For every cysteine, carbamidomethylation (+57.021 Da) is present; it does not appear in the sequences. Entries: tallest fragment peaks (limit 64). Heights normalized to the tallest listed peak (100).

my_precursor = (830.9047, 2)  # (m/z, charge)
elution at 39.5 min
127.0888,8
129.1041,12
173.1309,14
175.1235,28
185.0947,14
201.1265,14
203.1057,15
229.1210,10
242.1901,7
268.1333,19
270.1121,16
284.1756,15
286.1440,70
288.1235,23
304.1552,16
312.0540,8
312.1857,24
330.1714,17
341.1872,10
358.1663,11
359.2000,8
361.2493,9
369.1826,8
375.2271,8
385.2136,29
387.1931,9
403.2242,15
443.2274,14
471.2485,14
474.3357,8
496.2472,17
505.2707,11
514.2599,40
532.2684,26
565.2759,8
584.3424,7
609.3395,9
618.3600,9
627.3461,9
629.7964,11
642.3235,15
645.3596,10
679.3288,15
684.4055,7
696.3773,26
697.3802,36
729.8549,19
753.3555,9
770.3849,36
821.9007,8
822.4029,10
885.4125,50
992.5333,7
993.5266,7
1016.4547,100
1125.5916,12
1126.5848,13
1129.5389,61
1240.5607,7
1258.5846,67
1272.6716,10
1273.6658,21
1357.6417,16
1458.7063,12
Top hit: TTTVEIMDQQAMHR [firm]
Modifications: none; Formula: C67H113N21O24S2; Calculated mass: 1659.7709 Da; Precursor mass error: +14.4 ppm; Share of listed intensity explained: 66%; Bonds covered: 12 of 13; Measured neutral mass: 1659.795 Da; Order not shown by the fragments: none
Explained peaks: {"internal TV-28": 173.1309, "y1": 175.1235, "b2-18": 185.0947, "internal TV": 201.1265, "b2": 203.1057, "internal VE": 229.1210, "b3-18": 286.1440, "b3": 304.1552, "y2": 312.1857, "internal TVE": 330.1714, "a4": 375.2271, "b4-18": 385.2136, "b4": 403.2242, "y3": 443.2274, "y4": 514.2599, "b5": 532.2684, "y9^2+": 565.2759, "b6-18": 627.3461, "y10^2+": 629.7964, "y5": 642.3235, "b6": 645.3596, "y11^2+": 679.3288, "y12^2+": 729.8549, "y6-17": 753.3555, "y6": 770.3849, "prec-18^2+": 821.9007, "prec-18^2+ M+1": 822.4029, "y7": 885.4125, "y8": 1016.4547, "y9": 1129.5389, "y10": 1258.5846, "y12": 1458.7063}

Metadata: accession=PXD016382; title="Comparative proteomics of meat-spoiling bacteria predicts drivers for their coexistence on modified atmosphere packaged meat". The sample: material: bacterial cells; medium: meat simulation medium; time: exponential growth phase. Digestion of the proteins employed trypsin. How were the spectra acquired? On Q Exactive HF-X, using HCD.